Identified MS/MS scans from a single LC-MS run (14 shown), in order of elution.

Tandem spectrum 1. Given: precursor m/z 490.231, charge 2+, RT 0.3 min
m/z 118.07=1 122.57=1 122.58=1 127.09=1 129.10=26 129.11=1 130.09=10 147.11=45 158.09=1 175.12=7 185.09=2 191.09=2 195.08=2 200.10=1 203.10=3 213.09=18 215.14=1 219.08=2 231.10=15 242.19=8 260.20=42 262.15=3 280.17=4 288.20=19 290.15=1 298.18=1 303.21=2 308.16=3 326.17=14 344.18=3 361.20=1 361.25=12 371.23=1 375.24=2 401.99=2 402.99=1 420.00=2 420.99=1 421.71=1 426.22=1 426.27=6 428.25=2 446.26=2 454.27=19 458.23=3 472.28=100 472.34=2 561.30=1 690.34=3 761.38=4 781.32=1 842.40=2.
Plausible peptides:
#1 M(ox)AAEEEKR (high)
PTMs: oxidation on M1 | Intensity explained: 6% | Source protein: Adenylosuccinate lyase (ADSL, P30566) | Residues: 76-83
Ion assignments: 175.12 -> y1+ | 303.21 -> y2+ | 561.30 -> y4+ | 690.34 -> y5+ | 761.38 -> y6+ | 219.08 -> b2+ | 158.09 -> y1-NH3+ | 191.09 -> a2+ | 458.23 -> p-CH4SO++ | 129.11 -> immonium R

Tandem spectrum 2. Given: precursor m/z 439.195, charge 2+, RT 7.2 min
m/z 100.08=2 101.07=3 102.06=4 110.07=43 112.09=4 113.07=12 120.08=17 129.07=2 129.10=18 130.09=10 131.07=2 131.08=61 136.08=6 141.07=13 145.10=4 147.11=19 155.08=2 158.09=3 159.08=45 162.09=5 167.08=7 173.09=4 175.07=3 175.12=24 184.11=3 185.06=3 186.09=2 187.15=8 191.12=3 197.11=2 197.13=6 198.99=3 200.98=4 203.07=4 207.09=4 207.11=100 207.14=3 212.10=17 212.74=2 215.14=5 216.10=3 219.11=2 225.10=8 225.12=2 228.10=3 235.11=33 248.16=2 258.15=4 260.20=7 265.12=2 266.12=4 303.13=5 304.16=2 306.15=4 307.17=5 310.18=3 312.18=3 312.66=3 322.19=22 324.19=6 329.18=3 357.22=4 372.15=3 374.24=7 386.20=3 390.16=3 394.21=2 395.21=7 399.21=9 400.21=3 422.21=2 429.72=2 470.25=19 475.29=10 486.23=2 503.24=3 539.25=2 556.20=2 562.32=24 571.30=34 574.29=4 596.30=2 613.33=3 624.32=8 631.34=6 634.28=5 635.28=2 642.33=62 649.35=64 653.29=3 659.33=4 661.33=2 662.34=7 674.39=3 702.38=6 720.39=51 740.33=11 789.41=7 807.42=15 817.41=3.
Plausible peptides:
#1 HSSEDFR (high)
PTMs: none | Intensity explained: 15% | Source protein: RNA-binding protein 12B (RBM12B, Q8IXT5) | Residues: 560-566
Ion assignments: 175.12 -> y1+ | 322.19 -> y2+ | 653.29 -> y5+ | 740.33 -> y6+ | 225.10 -> b2+ | 556.20 -> b5+ | 158.09 -> y1-NH3+ | 635.28 -> y5-H2O+ | 207.09 -> b2-H2O+ | 197.11 -> a2+ | 102.06 -> immonium E | 110.07 -> immonium H | 112.09 -> immonium R-NH3 | 120.08 -> immonium F
Probably mixed in: SFATASHR, charge 2, m/z 438.72; its peaks: 235.11 -> b2+ | 306.15 -> b3+ | 312.18 -> y2+ | 399.21 -> y3+ | 470.25 -> y4+ | 571.30 -> y5+ | 642.33 -> y6+

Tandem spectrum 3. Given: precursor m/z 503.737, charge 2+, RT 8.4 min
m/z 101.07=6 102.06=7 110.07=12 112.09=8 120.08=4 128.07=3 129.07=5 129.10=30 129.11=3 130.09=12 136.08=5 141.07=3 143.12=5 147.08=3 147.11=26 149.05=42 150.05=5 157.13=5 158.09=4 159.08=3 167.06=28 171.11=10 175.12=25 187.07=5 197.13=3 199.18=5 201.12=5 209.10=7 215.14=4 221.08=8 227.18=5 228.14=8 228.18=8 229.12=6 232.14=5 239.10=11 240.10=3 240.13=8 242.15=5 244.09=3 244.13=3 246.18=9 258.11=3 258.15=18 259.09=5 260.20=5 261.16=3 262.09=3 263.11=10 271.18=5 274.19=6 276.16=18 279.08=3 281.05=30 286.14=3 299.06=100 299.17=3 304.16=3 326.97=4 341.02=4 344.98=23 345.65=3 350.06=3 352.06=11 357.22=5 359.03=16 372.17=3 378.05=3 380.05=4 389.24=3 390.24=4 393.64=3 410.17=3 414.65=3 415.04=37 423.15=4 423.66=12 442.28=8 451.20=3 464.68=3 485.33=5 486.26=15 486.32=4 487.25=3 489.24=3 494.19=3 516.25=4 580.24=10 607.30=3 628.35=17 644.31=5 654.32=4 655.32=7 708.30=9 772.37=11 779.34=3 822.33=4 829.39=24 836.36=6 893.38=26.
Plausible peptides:
#1 IGGAQEM(ox)ER (high)
PTMs: oxidation on M7 | Intensity explained: 21% | Source protein: Cullin-7 (CUL7, Q14999) | Residues: 1233-1241
Ion assignments: 175.12 -> y1+ | 304.16 -> y2+ | 451.20 -> y3+ | 580.24 -> y4+ | 708.30 -> y5+ | 779.34 -> y6+ | 836.36 -> y7+ | 893.38 -> y8+ | 171.11 -> b2+ | 228.14 -> b3+ | 299.17 -> b4+ | 158.09 -> y1-NH3+ | 516.25 -> y4-CH4SO+ | 644.31 -> y5-CH4SO+ | 345.65 -> y5-H2O++ | 772.37 -> y7-CH4SO+ | 410.17 -> y7-NH3++ | 829.39 -> y8-CH4SO+ | 143.12 -> a2+ | 271.18 -> a4+ | 101.07 -> immonium Q | 102.06 -> immonium E | 112.09 -> immonium R-NH3 | 129.11 -> immonium R

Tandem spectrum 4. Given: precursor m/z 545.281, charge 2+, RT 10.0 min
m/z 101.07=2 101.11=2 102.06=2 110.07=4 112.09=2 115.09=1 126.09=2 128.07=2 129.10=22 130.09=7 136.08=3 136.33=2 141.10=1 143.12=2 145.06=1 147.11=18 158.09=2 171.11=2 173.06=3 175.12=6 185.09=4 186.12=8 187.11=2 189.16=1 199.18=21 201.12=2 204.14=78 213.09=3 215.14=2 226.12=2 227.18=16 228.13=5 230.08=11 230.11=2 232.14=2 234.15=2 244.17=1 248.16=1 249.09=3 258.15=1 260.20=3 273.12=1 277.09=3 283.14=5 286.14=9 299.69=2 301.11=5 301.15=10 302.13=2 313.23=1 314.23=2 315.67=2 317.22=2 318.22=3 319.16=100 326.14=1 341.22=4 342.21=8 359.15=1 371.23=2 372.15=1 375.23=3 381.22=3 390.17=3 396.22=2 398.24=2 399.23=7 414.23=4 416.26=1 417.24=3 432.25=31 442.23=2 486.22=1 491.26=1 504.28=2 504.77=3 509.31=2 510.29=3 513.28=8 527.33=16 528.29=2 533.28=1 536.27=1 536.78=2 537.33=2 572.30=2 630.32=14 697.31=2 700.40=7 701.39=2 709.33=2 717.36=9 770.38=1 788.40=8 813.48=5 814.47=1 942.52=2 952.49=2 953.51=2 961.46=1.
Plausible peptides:
#1 M(ox)EIYRPHK (high)
PTMs: oxidation on M1 | Intensity explained: 18%
Ion assignments: 147.11 -> y1+ | 381.22 -> y3+ | 537.33 -> y4+ | 700.40 -> y5+ | 813.48 -> y6+ | 942.52 -> y7+ | 277.09 -> b2+ | 390.17 -> b3+ | 709.33 -> b5+ | 129.10 -> y1-H2O+ | 130.09 -> y1-NH3+ | 213.09 -> b2-CH4SO+ | 372.15 -> b3-H2O+ | 249.09 -> a2+ | 513.28 -> p-CH4SO++ | 536.27 -> p-H2O++ | 536.78 -> p-NH3++ | 101.11 -> immonium K | 102.06 -> immonium E | 110.07 -> immonium H | 112.09 -> immonium R-NH3 | 136.08 -> immonium Y

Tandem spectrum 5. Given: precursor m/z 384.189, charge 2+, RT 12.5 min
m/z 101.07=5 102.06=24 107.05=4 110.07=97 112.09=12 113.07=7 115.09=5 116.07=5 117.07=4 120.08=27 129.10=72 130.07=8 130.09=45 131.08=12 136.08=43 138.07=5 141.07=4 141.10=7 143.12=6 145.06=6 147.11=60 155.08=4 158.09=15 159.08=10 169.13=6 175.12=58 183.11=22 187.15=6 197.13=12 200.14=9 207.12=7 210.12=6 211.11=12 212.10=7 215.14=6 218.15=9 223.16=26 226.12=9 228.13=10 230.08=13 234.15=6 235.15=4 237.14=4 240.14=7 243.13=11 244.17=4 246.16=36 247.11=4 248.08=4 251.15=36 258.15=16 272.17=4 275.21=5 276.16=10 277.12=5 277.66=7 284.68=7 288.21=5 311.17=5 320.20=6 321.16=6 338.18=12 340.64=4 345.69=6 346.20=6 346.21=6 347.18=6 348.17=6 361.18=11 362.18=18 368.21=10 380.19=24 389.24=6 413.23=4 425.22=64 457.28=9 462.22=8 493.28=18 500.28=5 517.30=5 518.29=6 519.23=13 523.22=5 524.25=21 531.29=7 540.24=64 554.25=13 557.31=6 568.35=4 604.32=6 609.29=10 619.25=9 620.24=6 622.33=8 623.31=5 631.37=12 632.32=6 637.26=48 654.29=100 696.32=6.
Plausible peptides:
#1 GSVYDAR (high)
PTMs: none | Intensity explained: 15% | Source protein: Mitochondrial thiamine pyrophosphate carrier (SLC25A19, Q9HC21) | Residues: 110-116
Ion assignments: 175.12 -> y1+ | 246.16 -> y2+ | 361.18 -> y3+ | 524.25 -> y4+ | 623.31 -> y5+ | 145.06 -> b2+ | 158.09 -> y1-NH3+ | 226.12 -> b3-H2O+ | 117.07 -> a2+ | 112.09 -> immonium R-NH3 | 136.08 -> immonium Y

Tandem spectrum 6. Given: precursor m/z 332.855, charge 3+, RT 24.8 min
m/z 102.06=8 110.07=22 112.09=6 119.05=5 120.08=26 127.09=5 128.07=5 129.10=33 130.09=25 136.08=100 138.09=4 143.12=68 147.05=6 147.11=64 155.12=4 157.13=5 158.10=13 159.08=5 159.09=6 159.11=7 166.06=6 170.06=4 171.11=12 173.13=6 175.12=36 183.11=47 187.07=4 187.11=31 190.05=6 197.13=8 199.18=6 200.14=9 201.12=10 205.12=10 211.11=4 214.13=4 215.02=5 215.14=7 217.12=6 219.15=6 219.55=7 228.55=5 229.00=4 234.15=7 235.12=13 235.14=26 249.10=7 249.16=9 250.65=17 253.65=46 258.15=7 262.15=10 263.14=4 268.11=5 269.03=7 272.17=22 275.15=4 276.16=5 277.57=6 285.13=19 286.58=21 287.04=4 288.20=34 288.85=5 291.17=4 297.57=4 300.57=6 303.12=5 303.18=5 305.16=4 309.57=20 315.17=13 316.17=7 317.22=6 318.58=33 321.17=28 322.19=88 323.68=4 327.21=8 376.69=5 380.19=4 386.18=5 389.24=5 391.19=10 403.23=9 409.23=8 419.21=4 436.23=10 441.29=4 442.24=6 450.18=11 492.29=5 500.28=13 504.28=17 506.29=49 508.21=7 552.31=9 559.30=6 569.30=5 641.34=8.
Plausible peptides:
#1 ILEHLESR (high)
PTMs: none | Intensity explained: 12% | Source protein: 2-(3-amino-3-carboxypropyl)histidine synthase subunit 1 (DPH1, Q9BZG8) | Residues: 300-307
Ion assignments: 175.12 -> y1+ | 262.15 -> y2+ | 391.19 -> y3+ | 504.28 -> y4+ | 641.34 -> y5+ | 321.17 -> y5++ | 442.24 -> y7++ | 376.69 -> y6-H2O++ | 199.18 -> a2+ | 102.06 -> immonium E | 110.07 -> immonium H | 112.09 -> immonium R-NH3

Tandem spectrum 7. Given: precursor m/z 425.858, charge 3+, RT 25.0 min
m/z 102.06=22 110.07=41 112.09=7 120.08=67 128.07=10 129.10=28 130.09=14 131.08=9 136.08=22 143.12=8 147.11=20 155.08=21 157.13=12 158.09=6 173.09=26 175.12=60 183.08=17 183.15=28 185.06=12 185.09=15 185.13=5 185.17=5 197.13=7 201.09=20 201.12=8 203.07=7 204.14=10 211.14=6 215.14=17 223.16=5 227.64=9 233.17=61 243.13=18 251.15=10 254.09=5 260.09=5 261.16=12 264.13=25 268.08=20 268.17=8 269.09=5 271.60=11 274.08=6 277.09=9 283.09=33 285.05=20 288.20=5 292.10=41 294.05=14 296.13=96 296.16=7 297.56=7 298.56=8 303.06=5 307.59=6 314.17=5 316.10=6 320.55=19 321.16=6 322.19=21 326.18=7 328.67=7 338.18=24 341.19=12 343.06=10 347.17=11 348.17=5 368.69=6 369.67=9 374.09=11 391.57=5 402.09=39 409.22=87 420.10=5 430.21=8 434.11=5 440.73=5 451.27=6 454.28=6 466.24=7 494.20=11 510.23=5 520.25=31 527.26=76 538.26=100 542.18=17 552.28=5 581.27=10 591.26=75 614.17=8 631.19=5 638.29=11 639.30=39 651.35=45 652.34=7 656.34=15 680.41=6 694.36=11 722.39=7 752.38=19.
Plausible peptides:
#1 DDM(ox)ELSDLHGK (high)
PTMs: oxidation on M3 | Intensity explained: 11% | Source protein: Pyruvate dehydrogenase phosphatase regulatory subunit, mitochondrial (PDPR, Q8NCN5) | Residues: 869-879
Ion assignments: 147.11 -> y1+ | 204.14 -> y2+ | 341.19 -> y3+ | 454.28 -> y4+ | 227.64 -> y4++ | 656.34 -> y6+ | 328.67 -> y6++ | 129.10 -> y1-H2O+ | 130.09 -> y1-NH3+ | 552.28 -> y5-NH3+ | 440.73 -> y8-H2O++ | 203.07 -> a2+ | 102.06 -> immonium E | 110.07 -> immonium H
Probably mixed in: EALEAYR, charge 2, m/z 426.22; its peaks: 175.12 -> y1+ | 201.09 -> b2+ | 314.17 -> b3+ | 338.18 -> y2+ | 409.22 -> y3+ | 538.26 -> y4+ | 651.35 -> y5+ | 722.39 -> y6+

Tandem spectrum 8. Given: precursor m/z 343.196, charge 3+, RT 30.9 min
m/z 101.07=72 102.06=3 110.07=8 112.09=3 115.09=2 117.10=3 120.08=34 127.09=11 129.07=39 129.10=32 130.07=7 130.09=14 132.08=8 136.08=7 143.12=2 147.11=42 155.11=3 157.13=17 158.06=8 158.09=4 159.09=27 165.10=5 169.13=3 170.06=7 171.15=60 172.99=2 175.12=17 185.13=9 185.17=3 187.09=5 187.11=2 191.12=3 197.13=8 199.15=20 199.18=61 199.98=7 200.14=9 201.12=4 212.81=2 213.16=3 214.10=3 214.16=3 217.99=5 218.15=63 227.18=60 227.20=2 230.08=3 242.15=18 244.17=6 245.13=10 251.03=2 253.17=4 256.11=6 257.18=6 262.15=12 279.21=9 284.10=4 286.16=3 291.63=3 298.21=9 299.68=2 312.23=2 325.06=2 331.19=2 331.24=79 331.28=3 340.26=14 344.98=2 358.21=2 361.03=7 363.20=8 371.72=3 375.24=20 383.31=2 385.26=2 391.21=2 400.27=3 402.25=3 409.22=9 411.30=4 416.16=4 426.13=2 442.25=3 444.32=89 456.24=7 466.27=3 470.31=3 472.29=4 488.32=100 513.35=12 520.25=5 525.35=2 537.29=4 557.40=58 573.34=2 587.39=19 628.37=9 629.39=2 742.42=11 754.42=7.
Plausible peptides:
#1 VWNDLRPK (high)
PTMs: none | Intensity explained: 13% | Source protein: Sorting nexin-8 (SNX8, Q9Y5X2) | Residues: 432-439
Ion assignments: 147.11 -> y1+ | 244.17 -> y2+ | 400.27 -> y3+ | 513.35 -> y4+ | 257.18 -> y4++ | 742.42 -> y6+ | 371.72 -> y6++ | 286.16 -> b2+ | 129.10 -> y1-H2O+ | 130.09 -> y1-NH3+ | 363.20 -> y6-NH3++ | 456.24 -> y7-NH3++ | 112.09 -> immonium R-NH3 | 159.09 -> immonium W

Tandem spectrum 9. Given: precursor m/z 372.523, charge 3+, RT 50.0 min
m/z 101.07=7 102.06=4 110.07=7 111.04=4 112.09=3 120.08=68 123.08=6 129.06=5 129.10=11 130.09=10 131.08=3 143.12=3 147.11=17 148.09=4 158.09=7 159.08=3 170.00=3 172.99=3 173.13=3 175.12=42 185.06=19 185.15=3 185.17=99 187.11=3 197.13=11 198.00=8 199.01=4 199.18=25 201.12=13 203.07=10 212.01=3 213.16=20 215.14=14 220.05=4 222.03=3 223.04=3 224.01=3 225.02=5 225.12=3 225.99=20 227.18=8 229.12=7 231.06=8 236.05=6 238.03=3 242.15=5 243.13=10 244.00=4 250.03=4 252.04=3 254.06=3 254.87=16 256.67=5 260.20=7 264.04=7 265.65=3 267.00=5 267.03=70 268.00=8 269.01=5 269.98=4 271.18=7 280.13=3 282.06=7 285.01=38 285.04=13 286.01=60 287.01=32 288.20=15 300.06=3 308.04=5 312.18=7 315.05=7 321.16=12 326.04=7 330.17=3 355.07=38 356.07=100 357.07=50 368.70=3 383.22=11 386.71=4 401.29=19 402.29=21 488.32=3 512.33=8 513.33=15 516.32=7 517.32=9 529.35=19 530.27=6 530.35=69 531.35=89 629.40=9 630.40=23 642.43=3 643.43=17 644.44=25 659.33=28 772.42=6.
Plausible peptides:
#1 DDIIEFAHR (high)
PTMs: none | Intensity explained: 15% | Source protein: Protein disulfide-isomerase TMX3 (TMX3, Q96JJ7) | Residues: 120-128
Ion assignments: 175.12 -> y1+ | 312.18 -> y2+ | 383.22 -> y3+ | 265.65 -> y4++ | 659.33 -> y5+ | 330.17 -> y5++ | 772.42 -> y6+ | 386.71 -> y6++ | 231.06 -> b2+ | 158.09 -> y1-NH3+ | 321.16 -> y5-H2O++ | 203.07 -> a2+ | 102.06 -> immonium E | 110.07 -> immonium H | 112.09 -> immonium R-NH3 | 120.08 -> immonium F

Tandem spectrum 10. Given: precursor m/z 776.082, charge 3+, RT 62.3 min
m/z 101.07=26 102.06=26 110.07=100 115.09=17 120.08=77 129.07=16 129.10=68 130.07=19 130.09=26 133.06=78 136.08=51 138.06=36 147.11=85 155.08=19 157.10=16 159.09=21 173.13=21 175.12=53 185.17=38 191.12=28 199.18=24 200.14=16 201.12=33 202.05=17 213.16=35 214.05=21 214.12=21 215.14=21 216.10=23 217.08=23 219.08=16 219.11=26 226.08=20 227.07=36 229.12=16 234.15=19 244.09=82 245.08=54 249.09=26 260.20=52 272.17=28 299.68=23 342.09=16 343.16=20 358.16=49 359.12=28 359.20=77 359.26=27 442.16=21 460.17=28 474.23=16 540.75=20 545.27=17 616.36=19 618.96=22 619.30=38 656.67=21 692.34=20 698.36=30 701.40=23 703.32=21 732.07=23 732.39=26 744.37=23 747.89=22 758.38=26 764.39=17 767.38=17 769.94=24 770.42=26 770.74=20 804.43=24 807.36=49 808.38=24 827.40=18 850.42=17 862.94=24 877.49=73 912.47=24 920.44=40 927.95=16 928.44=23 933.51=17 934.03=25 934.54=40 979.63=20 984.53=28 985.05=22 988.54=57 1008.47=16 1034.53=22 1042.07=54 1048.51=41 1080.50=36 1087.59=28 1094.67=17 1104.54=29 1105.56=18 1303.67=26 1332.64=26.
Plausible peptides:
#1 DQDTLSQHGIHDGLTVHLVIK (very high)
PTMs: none | Intensity explained: 32% | Source protein: Ubiquilin-1 (UBQLN1, Q9UMX0) | Residues: 87-107
Ion assignments: 147.11 -> y1+ | 260.20 -> y2+ | 359.26 -> y3+ | 979.63 -> y9+ | 1094.67 -> y10+ | 616.36 -> y11++ | 769.94 -> y14++ | 877.49 -> y16++ | 934.03 -> y17++ | 1042.07 -> y19++ | 244.09 -> b2+ | 359.12 -> b3+ | 460.17 -> b4+ | 927.95 -> b17++ | 129.10 -> y1-H2O+ | 130.09 -> y1-NH3+ | 226.08 -> b2-H2O+ | 227.07 -> b2-NH3+ | 342.09 -> b3-NH3+ | 442.16 -> b4-H2O+ | 850.42 -> b16-H2O++ | 216.10 -> a2+ | 101.07 -> immonium Q | 110.07 -> immonium H | 928.44 -> b17++ isotope | 934.54 -> y17++ isotope
Probably mixed in: AM(ox)GNLQIDFADPSR, charge 2, m/z 775.87; its peaks: 175.12 -> y1+ | 219.08 -> b2+ | 359.20 -> y3+ | 474.23 -> y4+ | 545.27 -> y5+ | 692.34 -> y6+ | 744.37 -> b7+ | 807.36 -> y7+ | 920.44 -> y8+ | 1048.51 -> y9+

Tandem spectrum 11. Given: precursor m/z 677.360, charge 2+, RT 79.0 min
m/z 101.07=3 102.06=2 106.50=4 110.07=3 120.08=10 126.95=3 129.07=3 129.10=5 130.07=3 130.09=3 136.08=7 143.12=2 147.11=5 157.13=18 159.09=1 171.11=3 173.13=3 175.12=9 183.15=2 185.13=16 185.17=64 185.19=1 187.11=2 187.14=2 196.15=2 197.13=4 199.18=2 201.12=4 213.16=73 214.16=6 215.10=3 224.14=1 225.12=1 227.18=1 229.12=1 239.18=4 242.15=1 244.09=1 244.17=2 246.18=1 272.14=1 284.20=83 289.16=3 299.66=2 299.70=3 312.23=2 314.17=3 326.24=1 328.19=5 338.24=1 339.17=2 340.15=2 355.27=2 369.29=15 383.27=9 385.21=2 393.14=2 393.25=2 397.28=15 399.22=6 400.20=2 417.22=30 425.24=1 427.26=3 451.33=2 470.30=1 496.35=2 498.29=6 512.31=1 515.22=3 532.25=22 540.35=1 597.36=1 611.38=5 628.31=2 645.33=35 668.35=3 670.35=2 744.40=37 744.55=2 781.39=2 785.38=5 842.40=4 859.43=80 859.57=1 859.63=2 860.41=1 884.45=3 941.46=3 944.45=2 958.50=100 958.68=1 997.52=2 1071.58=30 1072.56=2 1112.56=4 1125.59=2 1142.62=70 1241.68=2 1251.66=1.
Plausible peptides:
#1 QIDLVDNYFVK (high)
PTMs: none | Intensity explained: 8% | Source protein: E3 ubiquitin-protein ligase TRIM33 (TRIM33, Q9UPN9) | Residues: 190-200
Ion assignments: 147.11 -> y1+ | 246.18 -> y2+ | 393.25 -> y3+ | 670.35 -> y5+ | 785.38 -> y6+ | 884.45 -> y7+ | 997.52 -> y8+ | 1112.56 -> y9+ | 242.15 -> b2+ | 129.10 -> y1-H2O+ | 130.09 -> y1-NH3+ | 224.14 -> b2-H2O+ | 225.12 -> b2-NH3+ | 339.17 -> b3-H2O+ | 340.15 -> b3-NH3+ | 944.45 -> b8-NH3+ | 101.07 -> a1+ | 214.16 -> a2+ | 668.35 -> p-H2O++ | 120.08 -> immonium F | 136.08 -> immonium Y
Probably mixed in: LVAIVDVIDQNR, charge 2, m/z 677.89; its peaks: 175.12 -> y1+ | 213.16 -> b2+ | 284.20 -> b3+ | 289.16 -> y2+ | 397.28 -> b4+ | 417.22 -> y3+ | 496.35 -> b5+ | 532.25 -> y4+ | 645.33 -> y5+ | 744.40 -> y6+ | 859.43 -> y7+ | 958.50 -> y8+ | 1071.58 -> y9+ | 1142.62 -> y10+ | 1241.68 -> y11+

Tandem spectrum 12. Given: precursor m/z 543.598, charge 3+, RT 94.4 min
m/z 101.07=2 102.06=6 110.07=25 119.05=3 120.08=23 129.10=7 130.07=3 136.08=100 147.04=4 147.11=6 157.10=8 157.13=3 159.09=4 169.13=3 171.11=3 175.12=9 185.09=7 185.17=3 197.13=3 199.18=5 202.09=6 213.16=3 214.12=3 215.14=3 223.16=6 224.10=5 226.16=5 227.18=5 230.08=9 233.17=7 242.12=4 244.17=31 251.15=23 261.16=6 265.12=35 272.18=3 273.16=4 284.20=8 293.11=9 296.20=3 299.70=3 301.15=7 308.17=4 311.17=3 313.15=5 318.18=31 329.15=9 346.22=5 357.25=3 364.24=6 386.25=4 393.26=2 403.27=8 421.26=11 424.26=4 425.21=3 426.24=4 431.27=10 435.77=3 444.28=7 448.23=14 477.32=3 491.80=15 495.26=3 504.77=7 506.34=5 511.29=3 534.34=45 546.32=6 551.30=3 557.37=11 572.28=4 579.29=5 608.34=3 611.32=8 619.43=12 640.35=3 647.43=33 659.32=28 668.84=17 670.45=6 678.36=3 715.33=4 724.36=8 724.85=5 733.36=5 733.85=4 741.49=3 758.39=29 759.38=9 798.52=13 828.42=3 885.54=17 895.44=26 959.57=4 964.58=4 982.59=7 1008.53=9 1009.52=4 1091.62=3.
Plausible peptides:
#1 YEDDKKEWAGM(ox)LK (high)
PTMs: oxidation on M11 | Intensity explained: 23% | Source protein: Kelch-like protein 41 (KLHL41, O60662) | Residues: 571-583
Ion assignments: 147.11 -> y1+ | 611.32 -> y10++ | 668.84 -> y11++ | 733.36 -> y12++ | 293.11 -> b2+ | 129.10 -> y1-H2O+ | 724.36 -> y12-H2O++ | 724.85 -> y12-NH3++ | 265.12 -> a2+ | 386.25 -> internal KKE | 102.06 -> immonium E | 136.08 -> immonium Y | 159.09 -> immonium W

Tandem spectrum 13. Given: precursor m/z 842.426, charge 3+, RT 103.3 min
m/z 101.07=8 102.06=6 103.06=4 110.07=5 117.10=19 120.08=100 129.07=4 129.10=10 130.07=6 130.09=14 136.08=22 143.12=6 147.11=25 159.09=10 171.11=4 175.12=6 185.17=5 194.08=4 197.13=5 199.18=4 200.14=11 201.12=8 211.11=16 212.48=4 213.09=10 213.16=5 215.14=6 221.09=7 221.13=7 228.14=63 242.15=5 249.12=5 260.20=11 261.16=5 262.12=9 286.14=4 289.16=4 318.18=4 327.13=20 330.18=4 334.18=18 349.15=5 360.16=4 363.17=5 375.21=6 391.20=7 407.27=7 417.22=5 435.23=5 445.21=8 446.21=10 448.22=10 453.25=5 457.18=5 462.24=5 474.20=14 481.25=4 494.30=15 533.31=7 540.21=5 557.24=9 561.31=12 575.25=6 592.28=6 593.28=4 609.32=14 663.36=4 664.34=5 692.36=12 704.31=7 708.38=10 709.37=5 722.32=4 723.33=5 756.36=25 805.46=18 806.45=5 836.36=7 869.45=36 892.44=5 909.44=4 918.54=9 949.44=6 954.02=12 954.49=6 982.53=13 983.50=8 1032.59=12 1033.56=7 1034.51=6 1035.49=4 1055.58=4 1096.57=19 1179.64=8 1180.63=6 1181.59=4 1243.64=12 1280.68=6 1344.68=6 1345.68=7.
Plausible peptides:
#1 VQYGIFPDNFTFNLLM(ox)DSFIK (very high)
PTMs: oxidation on M16 | Intensity explained: 69% | Source protein: Small ribosomal subunit protein mS27 (MRPS27, Q92552) | Residues: 133-153
Ion assignments: 147.11 -> y1+ | 260.20 -> y2+ | 407.27 -> y3+ | 494.30 -> y4+ | 609.32 -> y5+ | 756.36 -> y6+ | 869.45 -> y7+ | 435.23 -> y7++ | 982.53 -> y8+ | 1096.57 -> y9+ | 1243.64 -> y10+ | 1344.68 -> y11+ | 909.44 -> y15++ | 228.14 -> b2+ | 391.20 -> b3+ | 448.22 -> b4+ | 561.31 -> b5+ | 708.38 -> b6+ | 1034.51 -> b9+ | 1181.59 -> b10+ | 129.10 -> y1-H2O+ | 130.09 -> y1-NH3+ | 692.36 -> y6-CH4SO+ | 918.54 -> y8-CH4SO+ | 1179.64 -> y10-CH4SO+ | 664.34 -> y11-NH3++ | 211.11 -> b2-NH3+ | 200.14 -> a2+ | 533.31 -> a5+ | 143.12 -> internal GI-CO | 171.11 -> internal GI | 213.09 -> internal PD | 221.09 -> internal YG | 221.13 -> internal FT-CO | 249.12 -> internal FT | 261.16 -> internal IF | 262.12 -> internal NF | 318.18 -> internal GIF | 327.13 -> internal PDN | 334.18 -> internal YGI | 349.15 -> internal QYG | 360.16 -> internal FPD | 363.17 -> internal NFT | 375.21 -> internal FNL | 462.24 -> internal QYGI | 474.20 -> internal FPDN | 481.25 -> internal YGIF | 575.25 -> internal PDNFT | 722.32 -> internal PDNFTF | 101.07 -> immonium Q | 120.08 -> immonium F | 136.08 -> immonium Y | 1345.68 -> y11+ isotope

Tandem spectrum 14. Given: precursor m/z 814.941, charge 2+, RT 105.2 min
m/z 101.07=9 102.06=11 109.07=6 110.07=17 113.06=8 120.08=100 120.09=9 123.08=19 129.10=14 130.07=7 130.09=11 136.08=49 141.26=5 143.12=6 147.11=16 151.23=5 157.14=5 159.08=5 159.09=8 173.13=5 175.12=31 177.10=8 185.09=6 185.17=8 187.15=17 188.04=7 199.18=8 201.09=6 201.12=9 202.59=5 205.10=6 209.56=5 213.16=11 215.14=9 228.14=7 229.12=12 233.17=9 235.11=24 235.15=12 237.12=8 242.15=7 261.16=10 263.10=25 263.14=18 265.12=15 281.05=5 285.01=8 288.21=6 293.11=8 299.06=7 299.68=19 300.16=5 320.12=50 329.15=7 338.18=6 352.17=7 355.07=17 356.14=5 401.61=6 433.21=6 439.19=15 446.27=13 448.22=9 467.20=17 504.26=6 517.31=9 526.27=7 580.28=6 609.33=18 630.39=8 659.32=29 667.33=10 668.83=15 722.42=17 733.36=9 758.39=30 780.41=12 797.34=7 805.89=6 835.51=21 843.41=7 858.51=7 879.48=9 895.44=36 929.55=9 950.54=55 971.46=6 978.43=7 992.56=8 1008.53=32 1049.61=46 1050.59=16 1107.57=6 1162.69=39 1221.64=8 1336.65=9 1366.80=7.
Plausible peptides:
#1 DFGFLVDILYSALR (very high)
PTMs: none | Intensity explained: 39% | Source protein: E3 ubiquitin-protein ligase listerin (LTN1, O94822) | Residues: 677-690
Ion assignments: 175.12 -> y1+ | 288.21 -> y2+ | 446.27 -> y4+ | 609.33 -> y5+ | 722.42 -> y6+ | 835.51 -> y7+ | 950.54 -> y8+ | 1049.61 -> y9+ | 1162.69 -> y10+ | 1366.80 -> y12+ | 263.10 -> b2+ | 320.12 -> b3+ | 467.20 -> b4+ | 580.28 -> b5+ | 235.11 -> a2+ | 120.08 -> immonium F | 136.08 -> immonium Y

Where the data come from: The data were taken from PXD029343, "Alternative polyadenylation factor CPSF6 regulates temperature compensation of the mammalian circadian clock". Organism of origin: Homo sapiens. Recorded for this sample: strain: U-2 OS; material: cells. Cleavage enzyme: trypsin. MS2 spectra: HCD, acquired on Q Exactive HF.